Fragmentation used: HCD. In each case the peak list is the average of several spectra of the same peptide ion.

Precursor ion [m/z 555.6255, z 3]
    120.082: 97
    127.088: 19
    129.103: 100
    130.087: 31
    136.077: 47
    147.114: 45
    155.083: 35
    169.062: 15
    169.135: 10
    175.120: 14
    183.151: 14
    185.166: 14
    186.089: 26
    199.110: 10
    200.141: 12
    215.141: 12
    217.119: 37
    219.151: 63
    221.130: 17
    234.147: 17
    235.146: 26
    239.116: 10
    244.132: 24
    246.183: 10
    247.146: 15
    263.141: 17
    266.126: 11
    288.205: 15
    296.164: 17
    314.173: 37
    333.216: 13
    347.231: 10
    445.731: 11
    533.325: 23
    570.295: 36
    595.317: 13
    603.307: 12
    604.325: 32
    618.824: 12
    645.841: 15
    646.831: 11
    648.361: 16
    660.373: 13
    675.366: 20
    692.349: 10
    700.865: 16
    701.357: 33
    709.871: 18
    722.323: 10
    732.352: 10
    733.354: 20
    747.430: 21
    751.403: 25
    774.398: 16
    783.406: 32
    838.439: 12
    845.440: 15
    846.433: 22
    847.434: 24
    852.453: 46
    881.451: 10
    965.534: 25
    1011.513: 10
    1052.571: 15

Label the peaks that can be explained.
y1 +K 147.114
y2 +V 246.183
y3 +S 333.216
y9 965.534
y10 +S 1052.571
y11^2 +H 595.317
y12^2 +T 645.841
y13^2 +Q 709.871
y14^2 +F 783.406
b2 +VF 247.146
y1-H2O 129.103
y1-NH3 130.087
y4-NH3^2 215.141
y7-H2O 751.403
y13-H2O^2 700.865
y14-H2O^2 774.398
a2 219.151
imm(F) 120.082

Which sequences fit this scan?
VFQTHSPVVDSISVK, carrying a sodium ion in place of a proton (+21.982 Da) at an undetermined site, near certain

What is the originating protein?
Large ribosomal subunit protein bL19 (rplS, P0A7K6), residues 73 to 87.

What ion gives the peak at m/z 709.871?
mz=709.871; ion=y13^2; description=the last 13 residues (QTHSPVVDSISVK), charge 2+

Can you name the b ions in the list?
b2.